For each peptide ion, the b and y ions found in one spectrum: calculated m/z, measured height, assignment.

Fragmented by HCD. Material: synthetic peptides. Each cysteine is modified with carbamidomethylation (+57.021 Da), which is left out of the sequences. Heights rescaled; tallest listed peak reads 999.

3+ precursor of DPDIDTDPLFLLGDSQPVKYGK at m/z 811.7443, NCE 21
147.113	51	y1
204.134	35	y2
213.087	112	b2
328.114	505	b3
346.211	38	y6^2+
367.198	30	y3
441.198	347	b4
453.756	55	y8^2+
495.293	25	y4
556.225	119	b5
657.273	38	b6
691.414	59	y6
772.300	44	b7
831.467	196	y15^2+
888.980	137	y16^2+
939.504	266	y17^2+
997.017	999	y18^2+
1021.531	35	y9
1053.560	233	y19^2+
1078.553	107	y10
1111.073	219	y20^2+
1129.505	30	b10

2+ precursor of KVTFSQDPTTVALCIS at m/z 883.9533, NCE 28
106.050	34	y1
219.134	292	y2
228.171	58	b2
329.218	107	b3
379.165	671	y3
476.287	150	b4
492.249	132	y4
553.280	168	b10^2+
563.286	125	y5
602.814	424	b11^2+
638.333	999	b12^2+
691.377	155	b6
694.875	310	b13^2+
774.890	246	b14^2+
806.404	435	b7
831.432	149	b15^2+
1004.505	134	b9
1076.529	66	y10
1105.552	284	b10
1204.621	591	b11
1275.658	485	b12
1388.742	335	b13

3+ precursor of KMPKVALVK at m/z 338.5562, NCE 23
147.113	452	y1
215.655	29	y4^2+
246.181	271	y2
260.143	61	b2
265.189	169	y5^2+
292.683	87	b5^2+
328.202	21	b6^2+
329.237	44	y6^2+
357.195	129	b3
359.265	302	y3
377.763	931	y7^2+
384.744	36	b7^2+
430.302	999	y4
443.283	525	y8^2+
485.290	158	b4
529.371	342	y5
657.466	120	y6
754.519	95	y7
768.480	66	b7

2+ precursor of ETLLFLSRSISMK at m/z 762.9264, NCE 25
147.113	453	y1
278.153	319	y2
344.182	460	b3
365.185	470	y3
457.266	287	b4
591.339	399	y10^2+
647.881	579	y11^2+
698.405	359	y12^2+
808.435	457	y7
921.519	318	y8
960.551	182	b8
1068.587	999	y9
1160.667	227	b10
1181.671	332	y10
1247.699	317	b11
1378.740	360	b12

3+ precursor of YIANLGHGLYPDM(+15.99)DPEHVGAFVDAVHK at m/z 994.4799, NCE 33
147.113	297	y1
277.155	488	b2
284.172	999	y2
454.277	304	y4
462.235	104	b4
703.365	175	y13^2+
769.399	450	b7
826.421	391	b8
939.505	388	b9
943.500	639	y9
1042.568	166	y10
1048.481	95	b19^2+
1102.568	456	b10
1179.627	119	y11
1264.581	138	b23^2+
1405.722	118	y13

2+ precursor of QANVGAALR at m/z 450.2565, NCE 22
175.119	126	y1
200.103	114	b2
288.203	97	y2
314.146	67	b3
350.709	38	y7^2+
359.240	138	y3
413.214	35	b4
430.277	105	y4
487.299	999	y5
586.367	168	y6
700.410	418	y7
771.447	91	y8

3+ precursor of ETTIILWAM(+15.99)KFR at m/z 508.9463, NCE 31
175.119	77	y1
231.098	53	b2
299.163	20	y4^2+
322.187	69	y2
332.145	7	b3
334.681	55	y5^2+
427.721	529	y6^2+
450.282	58	y3
484.263	683	y7^2+
540.805	999	y8^2+
597.347	277	y9^2+
647.871	177	y10^2+
668.355	353	y5
698.394	25	y11^2+
854.434	383	y6
967.518	141	y7
1080.602	40	y8

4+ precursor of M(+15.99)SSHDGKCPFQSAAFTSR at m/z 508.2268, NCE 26
175.119	83	y1
182.103	17	y3^2+
230.086	12	b4^2+
255.637	155	y4^2+
262.151	163	y2
291.156	24	y5^2+
326.674	17	y6^2+
363.199	676	y3
431.178	65	b11^3+
459.166	18	b4
460.189	120	b12^3+
483.868	21	b13^3+
510.267	906	y4
574.193	24	b5
581.304	999	y5
628.288	55	y17^3+
646.263	85	b11^2+
652.341	238	y6
689.779	201	b12^2+
725.298	220	b13^2+
739.373	340	y7
760.816	192	b14^2+
834.351	25	b15^2+
867.432	69	y8

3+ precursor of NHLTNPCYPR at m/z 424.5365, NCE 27
136.589	10	y2^2+
175.119	106	y1
218.121	11	y3^2+
252.109	299	b2
272.172	260	y2
290.646	3	b5^2+
298.136	11	y4^2+
339.172	82	b6^2+
346.663	999	y5^2+
365.193	222	b3
419.187	16	b7^2+
435.235	572	y3
466.241	130	b4
580.284	250	b5
595.266	557	y4
677.337	12	b6
692.318	224	y5
837.367	8	b7

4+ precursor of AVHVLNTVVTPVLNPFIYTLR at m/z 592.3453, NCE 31
171.113	84	b2
175.119	335	y1
308.172	247	b3
368.211	254	b7^2+
407.240	327	b4
417.745	191	b8^2+
455.263	228	y7^2+
467.279	83	b9^2+
517.803	160	b10^2+
520.324	165	b5
552.314	851	y4
615.864	110	b12^2+
634.367	288	b6
665.398	938	y5
666.887	599	y11^2+
717.411	582	y12^2+
735.415	999	b7
812.466	166	y6
816.480	251	y14^2+
834.483	418	b8
909.519	890	y7
933.552	251	b9
1023.562	363	y8
1034.599	122	b10
1136.646	402	y9
1235.715	77	y10